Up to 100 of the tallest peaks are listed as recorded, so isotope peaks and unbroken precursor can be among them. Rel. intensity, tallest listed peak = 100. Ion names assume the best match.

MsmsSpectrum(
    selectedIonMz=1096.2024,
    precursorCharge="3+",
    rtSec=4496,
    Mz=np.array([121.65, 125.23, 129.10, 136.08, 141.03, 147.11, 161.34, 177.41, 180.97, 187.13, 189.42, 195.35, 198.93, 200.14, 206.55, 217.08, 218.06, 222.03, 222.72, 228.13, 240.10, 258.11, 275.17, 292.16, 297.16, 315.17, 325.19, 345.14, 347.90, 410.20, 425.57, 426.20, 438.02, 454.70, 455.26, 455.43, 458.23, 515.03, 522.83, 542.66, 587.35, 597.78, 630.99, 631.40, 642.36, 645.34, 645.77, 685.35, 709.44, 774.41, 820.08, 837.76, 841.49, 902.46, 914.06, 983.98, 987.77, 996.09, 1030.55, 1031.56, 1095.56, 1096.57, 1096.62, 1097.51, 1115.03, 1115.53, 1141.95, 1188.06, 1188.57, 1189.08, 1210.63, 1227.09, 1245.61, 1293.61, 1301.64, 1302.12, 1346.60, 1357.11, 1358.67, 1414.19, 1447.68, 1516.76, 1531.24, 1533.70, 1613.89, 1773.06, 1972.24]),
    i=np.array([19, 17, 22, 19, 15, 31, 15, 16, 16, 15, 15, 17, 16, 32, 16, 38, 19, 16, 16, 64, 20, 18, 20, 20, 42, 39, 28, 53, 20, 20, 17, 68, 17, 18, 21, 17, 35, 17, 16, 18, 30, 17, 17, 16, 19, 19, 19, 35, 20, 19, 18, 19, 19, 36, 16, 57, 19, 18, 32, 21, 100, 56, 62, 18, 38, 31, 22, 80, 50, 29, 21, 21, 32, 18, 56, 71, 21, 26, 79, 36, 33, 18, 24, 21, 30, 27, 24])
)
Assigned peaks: 129.10 = y1-H2O, 136.08 = imm Y, 147.11 = y1, 200.14 = a2, 228.13 = b2, 275.17 = y3, 297.16 = b3-H2O, 315.17 = b3, 345.14 = int(SEQ), 426.20 = b4-H2O, 458.23 = int(LSEQ), 587.35 = y6, 685.35 = b6, 902.46 = y9, 1030.55 = y10, 1031.56 = y10 isotope, 1188.06 = y21++, 1301.64 = y23++
Putative peptide: (carb)-ALSEQINIFFDYSGRDLEDKEGEIQAGAK
Conf.: 90%
Modified residues: carbamylation on the N-terminus; Formula: C143H220N38O51; Calculated monoisotopic mass: 3285.5790 Da; Precursor error: +1.9 ppm; Intensity explained: 29%; Source protein: Cytoplasmic dynein 1 intermediate chain 2 (DYNC1I2, Q13409); Position in protein: 236-264; Precursor neutral mass: 3285.585 Da

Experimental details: The biological source of the sample is Homo sapiens. Conditions of this sample: clinical group: histologically normal; time: fetal; material: ovary; extract: basic reversed-phase peptide fractionation; method: basic reversed-phase fractionation, LTQ Orbitrap Elite; fraction: 14. Digestion was done with trypsin. Fragmented using HCD.